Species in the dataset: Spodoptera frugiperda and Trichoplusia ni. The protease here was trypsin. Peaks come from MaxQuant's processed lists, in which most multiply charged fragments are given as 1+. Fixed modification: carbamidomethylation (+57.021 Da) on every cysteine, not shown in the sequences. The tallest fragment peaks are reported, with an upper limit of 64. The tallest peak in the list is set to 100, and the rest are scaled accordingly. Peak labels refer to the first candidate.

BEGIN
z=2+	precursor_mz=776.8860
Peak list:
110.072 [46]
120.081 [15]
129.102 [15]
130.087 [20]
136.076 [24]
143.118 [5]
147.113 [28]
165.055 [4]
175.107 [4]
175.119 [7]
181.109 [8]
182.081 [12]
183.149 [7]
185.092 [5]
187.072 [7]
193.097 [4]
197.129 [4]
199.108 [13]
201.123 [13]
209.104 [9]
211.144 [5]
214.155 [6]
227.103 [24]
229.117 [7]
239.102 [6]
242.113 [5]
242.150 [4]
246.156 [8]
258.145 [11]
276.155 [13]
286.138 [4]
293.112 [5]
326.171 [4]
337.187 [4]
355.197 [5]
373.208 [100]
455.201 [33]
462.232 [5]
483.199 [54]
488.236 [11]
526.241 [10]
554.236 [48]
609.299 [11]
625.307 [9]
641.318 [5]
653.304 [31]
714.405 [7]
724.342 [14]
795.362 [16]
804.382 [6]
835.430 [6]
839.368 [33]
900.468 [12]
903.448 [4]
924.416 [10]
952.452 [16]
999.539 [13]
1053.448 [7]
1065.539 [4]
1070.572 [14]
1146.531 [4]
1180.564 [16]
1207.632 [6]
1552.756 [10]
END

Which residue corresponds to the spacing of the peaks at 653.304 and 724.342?
The match is alanine (A): gap 71.038, residue mass 71.037.

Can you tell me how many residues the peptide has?
Peptide length = 14 residues.

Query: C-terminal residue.
Lysine (K).

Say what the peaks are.
147.11 y1 +K; 276.16 y2 +E; 373.21 y3 +P; 488.24 y4 +D; 714.41 y6 +LL; 900.47 y8 +AD; 999.54 y9 +V; 1070.57 y10 +A; 1207.63 y11 +H; 483.20 b4; 554.24 b5 +A; 653.30 b6 +V; 724.34 b7 +A; 839.37 b8 +D; 952.45 b9 +L; 1065.54 b10 +L; 1180.56 b11 +D; 129.10 y1-H2O; 130.09 y1-NH3; 258.15 y2-H2O; 355.20 y3-H2O; 455.20 a4; 526.24 a5; 625.31 a6; 1552.76 precursor; 181.11 internal-AH-CO; 187.07 internal-AD; 199.11 internal-PE-CO; 201.12 internal-DL-CO; 209.10 internal-AH; 227.10 internal-PE; 229.12 internal-DL; 242.15 internal-AVA; 286.14 internal-VAD; 326.17 internal-LDP; 110.07 immonium H; 136.08 immonium Y

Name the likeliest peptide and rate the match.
{"[Gln->pyro-Glu]-QYAHAVADLLDPEK": "99%"}

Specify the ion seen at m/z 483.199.
m/z 483.199, ion b4, the first 4 residues (QYAH), charge 1+.

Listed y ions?
y1, y2, y3, y4, y6, y8, y9, y10 and y11.

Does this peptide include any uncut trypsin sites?
It has none.